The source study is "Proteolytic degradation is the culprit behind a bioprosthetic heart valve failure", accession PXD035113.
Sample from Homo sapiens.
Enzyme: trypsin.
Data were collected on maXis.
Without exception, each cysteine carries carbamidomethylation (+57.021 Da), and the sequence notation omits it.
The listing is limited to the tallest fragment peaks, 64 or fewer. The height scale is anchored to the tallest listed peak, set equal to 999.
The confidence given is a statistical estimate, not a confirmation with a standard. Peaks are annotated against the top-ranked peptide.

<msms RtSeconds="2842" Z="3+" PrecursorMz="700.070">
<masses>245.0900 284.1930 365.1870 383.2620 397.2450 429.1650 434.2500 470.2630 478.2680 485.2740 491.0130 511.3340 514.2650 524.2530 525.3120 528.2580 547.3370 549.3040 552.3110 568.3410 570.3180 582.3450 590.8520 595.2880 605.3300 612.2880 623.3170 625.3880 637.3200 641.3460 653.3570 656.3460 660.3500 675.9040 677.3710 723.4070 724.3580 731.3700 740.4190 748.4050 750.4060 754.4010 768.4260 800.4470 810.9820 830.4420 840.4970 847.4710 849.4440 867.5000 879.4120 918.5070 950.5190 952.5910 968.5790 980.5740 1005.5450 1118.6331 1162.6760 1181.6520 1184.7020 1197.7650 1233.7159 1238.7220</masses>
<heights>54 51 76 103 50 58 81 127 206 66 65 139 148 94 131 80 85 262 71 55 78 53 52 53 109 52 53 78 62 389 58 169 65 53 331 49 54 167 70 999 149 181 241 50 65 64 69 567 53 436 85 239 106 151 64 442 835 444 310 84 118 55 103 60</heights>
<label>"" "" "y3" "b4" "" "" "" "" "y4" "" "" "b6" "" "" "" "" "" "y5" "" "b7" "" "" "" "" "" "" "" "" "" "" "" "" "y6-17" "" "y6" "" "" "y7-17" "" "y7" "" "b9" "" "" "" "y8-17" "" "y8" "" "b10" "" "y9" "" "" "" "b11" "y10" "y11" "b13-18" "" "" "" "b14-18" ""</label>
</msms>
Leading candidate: LVIGGAGGELIISAVAQAIMSK, probability 99%
Mods: none | Chemical formula: C93H164N24O28S | Explained intensity: 60% | Bonds covered: 14 of 21 | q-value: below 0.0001 | Species: Homo sapiens | Precursor neutral mass: 2097.188 Da | Order not fixed by the main ion series: L1-G4, G5-A6, G8-E9, M20-K22